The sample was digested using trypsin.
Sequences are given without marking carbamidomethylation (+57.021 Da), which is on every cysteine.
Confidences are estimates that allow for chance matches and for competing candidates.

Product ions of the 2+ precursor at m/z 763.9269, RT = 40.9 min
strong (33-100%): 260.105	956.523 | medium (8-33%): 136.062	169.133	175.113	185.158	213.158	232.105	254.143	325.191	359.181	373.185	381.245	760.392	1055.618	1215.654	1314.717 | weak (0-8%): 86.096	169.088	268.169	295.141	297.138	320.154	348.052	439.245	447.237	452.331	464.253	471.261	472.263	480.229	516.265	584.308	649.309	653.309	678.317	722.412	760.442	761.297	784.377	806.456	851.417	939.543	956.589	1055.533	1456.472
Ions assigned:
86.10	immonium L/I
175.11	y1
185.16	a2
213.16	b2
260.11	internal VC
325.19	internal PVGA
359.18	internal VCV
472.26	b4
649.31	y12-NH3++
760.39	y7
806.46	b8-H2O
956.52	y9
1055.62	y10
1215.65	y11
1314.72	y12
Rank 1: VLVCVPVGATQVER [very likely]
Modified residues: only the fixed ones
Elemental formula: C66H115N19O20S
Theoretical neutral mass: 1525.8286 Da
Bonds covered: 6 of 13
Order not fixed by the main ion series: V1-L2, P6-V7, G8-E13